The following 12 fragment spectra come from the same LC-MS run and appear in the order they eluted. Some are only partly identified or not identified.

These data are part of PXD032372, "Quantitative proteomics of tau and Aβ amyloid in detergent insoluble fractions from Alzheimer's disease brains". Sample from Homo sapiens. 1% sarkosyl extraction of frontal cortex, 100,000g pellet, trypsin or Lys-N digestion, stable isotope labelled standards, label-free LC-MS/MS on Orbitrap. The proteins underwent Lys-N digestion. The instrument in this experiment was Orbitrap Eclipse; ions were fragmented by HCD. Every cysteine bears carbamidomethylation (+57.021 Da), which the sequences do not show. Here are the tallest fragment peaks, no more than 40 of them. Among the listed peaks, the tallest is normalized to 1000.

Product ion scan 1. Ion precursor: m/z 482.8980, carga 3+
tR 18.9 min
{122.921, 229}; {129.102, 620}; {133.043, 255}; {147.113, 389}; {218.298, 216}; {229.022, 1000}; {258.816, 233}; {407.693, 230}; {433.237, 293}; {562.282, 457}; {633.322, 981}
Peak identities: {"147.113": "y1", "433.237": "y4", "562.282": "y5", "633.322": "y6", "407.693": "b7++", "129.102": "y1-H2O", "133.043": "imm(C(cam))"}
Suggested sequence: KIHMGSCAENTAK
Est. probability: 90%
Calculated mass: 1445.6755 Da
Taxon: Homo sapiens
Stretches of unproven order: K1-C7, N10-A12

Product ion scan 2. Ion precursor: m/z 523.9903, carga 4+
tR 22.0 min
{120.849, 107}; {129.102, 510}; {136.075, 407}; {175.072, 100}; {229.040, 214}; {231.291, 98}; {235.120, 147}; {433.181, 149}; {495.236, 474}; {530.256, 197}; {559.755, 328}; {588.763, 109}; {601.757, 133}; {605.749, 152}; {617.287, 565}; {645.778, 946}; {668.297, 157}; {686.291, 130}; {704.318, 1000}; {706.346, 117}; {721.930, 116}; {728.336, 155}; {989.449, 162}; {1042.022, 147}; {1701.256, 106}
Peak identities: {"530.256": "y4", "617.287": "y5", "704.318": "y6", "495.236": "b10++", "559.755": "b11++", "645.778": "b13++", "175.072": "internal SS"}
Suggested sequence: KEDRSASSGAEGDVSSEREP
Est. probability: 90%
Calculated mass: 2091.9305 Da
Taxon: Homo sapiens
Stretches of unproven order: K1-A10, G12-D13, E17-P20

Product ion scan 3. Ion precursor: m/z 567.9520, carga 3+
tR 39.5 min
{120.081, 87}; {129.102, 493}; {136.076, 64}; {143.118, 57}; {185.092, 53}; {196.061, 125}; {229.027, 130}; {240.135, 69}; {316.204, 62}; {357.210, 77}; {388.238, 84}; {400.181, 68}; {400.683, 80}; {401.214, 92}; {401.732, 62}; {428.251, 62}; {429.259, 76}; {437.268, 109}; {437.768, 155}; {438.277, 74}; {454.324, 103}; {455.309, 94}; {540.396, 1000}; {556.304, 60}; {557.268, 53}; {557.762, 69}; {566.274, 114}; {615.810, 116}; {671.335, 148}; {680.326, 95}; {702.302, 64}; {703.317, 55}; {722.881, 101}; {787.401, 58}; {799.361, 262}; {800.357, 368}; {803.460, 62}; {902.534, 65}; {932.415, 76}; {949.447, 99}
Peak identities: {"357.210": "b3", "428.251": "b4", "556.304": "b5", "671.335": "b6", "932.415": "b8", "566.274": "b10++", "615.810": "b11++", "680.326": "b12++", "240.135": "b2-H2O", "557.268": "b10-H2O++", "557.762": "b10-NH3++"}
Suggested sequence: KEVAQDCTKAVELNP
Est. probability: 99%
Calculated mass: 1700.8403 Da
Taxon: Homo sapiens
Stretches of unproven order: K1-V3, C7-T8, K9-A10, L13-P15

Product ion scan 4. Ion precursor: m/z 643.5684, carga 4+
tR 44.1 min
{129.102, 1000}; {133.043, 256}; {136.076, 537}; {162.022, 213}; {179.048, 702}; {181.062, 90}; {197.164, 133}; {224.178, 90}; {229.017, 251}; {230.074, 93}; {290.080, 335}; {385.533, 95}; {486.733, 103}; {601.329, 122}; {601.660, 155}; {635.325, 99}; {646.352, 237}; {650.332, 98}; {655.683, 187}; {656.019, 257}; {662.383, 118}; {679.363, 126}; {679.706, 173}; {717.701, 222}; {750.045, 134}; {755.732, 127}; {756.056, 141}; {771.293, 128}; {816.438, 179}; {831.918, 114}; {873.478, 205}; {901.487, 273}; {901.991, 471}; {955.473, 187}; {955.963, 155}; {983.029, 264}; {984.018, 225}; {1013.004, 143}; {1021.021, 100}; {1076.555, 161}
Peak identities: {"179.048": "y1", "662.383": "b5", "816.438": "b13++", "901.487": "b15++", "601.329": "b15+++", "983.029": "b16++", "655.683": "b16+++", "679.363": "b17+++", "717.701": "b18+++", "290.080": "y2-NH3", "224.178": "b2-H2O", "133.043": "imm(C(cam))", "136.076": "imm(Y)", "601.660": "b15+++ iso1", "656.019": "b16+++ iso1", "901.991": "b15++ iso1"}
Suggested sequence: KIYEKDEEKQRALLGYADNQC
Est. probability: 90%
Calculated mass: 2570.2435 Da
Taxon: Homo sapiens
Stretches of unproven order: K1-K5, D6-L13, L14-G15, N19-Q20

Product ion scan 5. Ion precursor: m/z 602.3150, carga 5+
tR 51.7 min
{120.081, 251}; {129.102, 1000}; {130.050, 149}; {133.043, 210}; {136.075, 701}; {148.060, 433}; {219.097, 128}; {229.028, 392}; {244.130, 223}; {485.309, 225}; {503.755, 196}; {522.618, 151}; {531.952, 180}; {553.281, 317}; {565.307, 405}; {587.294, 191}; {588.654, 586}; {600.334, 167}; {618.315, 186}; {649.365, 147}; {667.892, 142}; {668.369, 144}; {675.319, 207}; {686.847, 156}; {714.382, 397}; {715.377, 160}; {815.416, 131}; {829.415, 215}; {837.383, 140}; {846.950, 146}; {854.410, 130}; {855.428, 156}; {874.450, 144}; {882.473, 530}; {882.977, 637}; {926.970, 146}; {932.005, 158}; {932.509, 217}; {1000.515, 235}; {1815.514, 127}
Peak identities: {"485.309": "y5", "600.334": "y6", "714.382": "y7", "815.416": "y8", "531.952": "b14+++", "846.950": "b15++", "882.473": "b16++", "588.654": "b16+++", "932.005": "b17++", "129.102": "y1-H2O", "855.428": "y9-NH3", "882.977": "b16++ iso1", "932.509": "b17++ iso1"}
Suggested sequence: KGIIDSTHTEQRQVVAVTGDGTNDGPALK
Est. probability: 90%
Calculated mass: 3006.5370 Da
Taxon: Homo sapiens
Stretches of unproven order: K1-V14, T18-G21, G25-K29

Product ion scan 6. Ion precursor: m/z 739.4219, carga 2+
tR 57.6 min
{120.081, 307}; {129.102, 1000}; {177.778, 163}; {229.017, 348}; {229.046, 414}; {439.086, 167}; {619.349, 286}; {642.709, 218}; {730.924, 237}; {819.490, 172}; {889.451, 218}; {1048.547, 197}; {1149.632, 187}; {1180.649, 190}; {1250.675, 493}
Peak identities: {"619.349": "y5", "1149.632": "y10", "1250.675": "y11", "120.081": "imm(F)"}
Suggested sequence: KVTTQTSLPLFRS
Est. probability: 90%
Calculated mass: 1476.8300 Da
Taxon: Homo sapiens
Stretches of unproven order: K1-V2, T4-L8, P9-S13

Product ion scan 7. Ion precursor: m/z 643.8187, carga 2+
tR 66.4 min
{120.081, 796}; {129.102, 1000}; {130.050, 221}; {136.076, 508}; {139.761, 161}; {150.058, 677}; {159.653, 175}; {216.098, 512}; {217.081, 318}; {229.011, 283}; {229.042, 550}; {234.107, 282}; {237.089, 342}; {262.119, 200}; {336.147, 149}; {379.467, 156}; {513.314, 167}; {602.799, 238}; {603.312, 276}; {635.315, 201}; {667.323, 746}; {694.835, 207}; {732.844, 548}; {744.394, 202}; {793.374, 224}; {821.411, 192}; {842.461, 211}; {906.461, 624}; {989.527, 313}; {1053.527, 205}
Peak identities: {"234.107": "y2", "793.374": "b7", "906.461": "b8", "1053.527": "b9", "216.098": "y2-H2O", "217.081": "y2-NH3", "842.461": "b8-CH4SO", "989.527": "b9-CH4SO", "635.315": "precursor-NH3++", "120.081": "imm(F)"}
Suggested sequence: KSTLM(ox)DTLFNT
Est. probability: 90%
Calculated mass: 1285.6224 Da
Stretches of unproven order: K1-T7, N10-T11

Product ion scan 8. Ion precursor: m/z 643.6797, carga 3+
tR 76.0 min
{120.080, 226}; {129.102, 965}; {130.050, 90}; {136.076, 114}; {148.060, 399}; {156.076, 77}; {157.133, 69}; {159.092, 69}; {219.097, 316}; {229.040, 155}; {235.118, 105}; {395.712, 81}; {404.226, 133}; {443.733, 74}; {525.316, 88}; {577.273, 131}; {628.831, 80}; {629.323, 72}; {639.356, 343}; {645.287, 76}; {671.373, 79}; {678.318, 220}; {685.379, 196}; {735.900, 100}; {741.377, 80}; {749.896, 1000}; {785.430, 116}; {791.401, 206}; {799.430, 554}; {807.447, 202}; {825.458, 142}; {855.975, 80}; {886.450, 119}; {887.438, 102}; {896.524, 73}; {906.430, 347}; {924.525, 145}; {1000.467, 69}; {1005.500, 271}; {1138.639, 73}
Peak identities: {"148.060": "y1", "219.097": "y2", "628.831": "b12++", "685.379": "b13++", "749.896": "b14++", "799.430": "b15++", "855.975": "b16++", "130.050": "y1-H2O", "741.377": "b14-NH3++"}
Suggested sequence: KLELSDNRVSGGLEVLAE
Est. probability: 90%
Calculated mass: 1928.0215 Da
Taxon: Homo sapiens
Stretches of unproven order: K1-G12
Looks chimeric with: RVPTANVSVVDLTCRLE, 3+, precursor 643.68. Ions: b5 525.316, y4 577.273, b6 639.356, b8 825.458, y7 906.430, b9 924.525, y8 1005.500

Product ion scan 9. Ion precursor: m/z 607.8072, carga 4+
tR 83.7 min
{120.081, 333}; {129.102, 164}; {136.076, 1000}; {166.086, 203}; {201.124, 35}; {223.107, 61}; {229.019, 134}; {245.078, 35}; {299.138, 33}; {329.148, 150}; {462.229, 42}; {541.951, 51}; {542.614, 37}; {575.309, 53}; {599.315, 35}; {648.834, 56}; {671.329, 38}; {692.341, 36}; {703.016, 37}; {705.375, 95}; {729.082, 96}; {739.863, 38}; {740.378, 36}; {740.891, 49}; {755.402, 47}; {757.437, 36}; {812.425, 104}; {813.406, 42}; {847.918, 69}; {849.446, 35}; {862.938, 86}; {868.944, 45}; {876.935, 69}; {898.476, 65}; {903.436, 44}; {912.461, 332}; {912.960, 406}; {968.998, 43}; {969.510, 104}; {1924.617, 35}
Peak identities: {"166.086": "y1", "329.148": "y2", "692.341": "y17+++", "648.834": "b12++", "705.375": "b13++", "812.425": "b15++", "541.951": "b15+++", "876.935": "b16++", "912.461": "b17++", "968.998": "b18++", "245.078": "internal DE", "120.081": "imm(F)", "136.076": "imm(Y)", "912.960": "b17++ iso1"}
Suggested sequence: KGPAPRETKDTDIVDEAIYYF
Est. probability: 90%
Calculated mass: 2427.1958 Da
Taxon: Homo sapiens
Stretches of unproven order: K1-A4, P5-D12, V14-D15

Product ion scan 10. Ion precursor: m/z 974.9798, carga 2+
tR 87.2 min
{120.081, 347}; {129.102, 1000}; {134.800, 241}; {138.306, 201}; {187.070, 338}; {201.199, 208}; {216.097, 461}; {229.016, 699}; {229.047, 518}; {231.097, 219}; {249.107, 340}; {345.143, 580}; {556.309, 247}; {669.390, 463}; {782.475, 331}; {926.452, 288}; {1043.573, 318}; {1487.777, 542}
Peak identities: {"249.107": "y2", "556.309": "b5", "669.390": "b6", "782.475": "b7", "231.097": "y2-H2O", "345.143": "y3-H2O", "120.081": "imm(F)"}
Suggested sequence: KVNVDIINFGEEEVNTE
Est. probability: 90%
Calculated mass: 1947.9426 Da
Stretches of unproven order: K1-D5, N8-N15, T16-E17

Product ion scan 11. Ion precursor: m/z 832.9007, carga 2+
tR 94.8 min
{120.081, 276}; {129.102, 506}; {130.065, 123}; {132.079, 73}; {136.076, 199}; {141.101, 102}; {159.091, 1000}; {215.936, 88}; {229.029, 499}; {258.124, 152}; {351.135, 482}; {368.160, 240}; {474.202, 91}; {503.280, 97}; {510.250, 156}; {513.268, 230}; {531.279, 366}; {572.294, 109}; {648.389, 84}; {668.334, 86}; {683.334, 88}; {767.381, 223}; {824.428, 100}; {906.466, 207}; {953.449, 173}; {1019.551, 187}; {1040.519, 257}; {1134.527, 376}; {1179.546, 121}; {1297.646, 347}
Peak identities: {"368.160": "y2", "1134.527": "y9", "531.279": "b5", "1040.519": "b10", "1297.646": "b12", "513.268": "b5-H2O", "503.280": "a5", "258.124": "internal WA", "474.202": "internal TDWA", "136.076": "imm(Y)", "159.091": "imm(W)"}
Suggested sequence: KSESVPPVTDWAWY
Est. probability: 60%
Other possibilities: other 40%

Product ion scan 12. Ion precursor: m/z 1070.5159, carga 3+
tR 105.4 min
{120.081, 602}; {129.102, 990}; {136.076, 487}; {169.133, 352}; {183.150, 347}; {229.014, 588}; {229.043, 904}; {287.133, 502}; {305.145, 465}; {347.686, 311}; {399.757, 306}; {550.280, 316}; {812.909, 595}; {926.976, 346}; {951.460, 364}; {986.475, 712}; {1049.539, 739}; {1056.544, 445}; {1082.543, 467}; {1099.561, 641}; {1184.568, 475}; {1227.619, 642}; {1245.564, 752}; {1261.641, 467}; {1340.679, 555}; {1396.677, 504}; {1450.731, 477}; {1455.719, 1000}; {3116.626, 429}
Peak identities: {"305.145": "y3", "1396.677": "y13", "986.475": "b9", "1099.561": "b10", "550.280": "b10++", "1227.619": "b11", "1340.679": "b12", "1455.719": "b13", "287.133": "y3-H2O", "1082.543": "b10-NH3", "926.976": "b17-H2O++", "120.081": "imm(F)"}
Suggested sequence: KDDVAQTDLLQIDPNFGSKEDFDSLLQSA
Est. probability: 90%
Calculated mass: 3208.5412 Da
Taxon: Homo sapiens
Stretches of unproven order: K1-L9, P14-F16, G17-L26, Q27-A29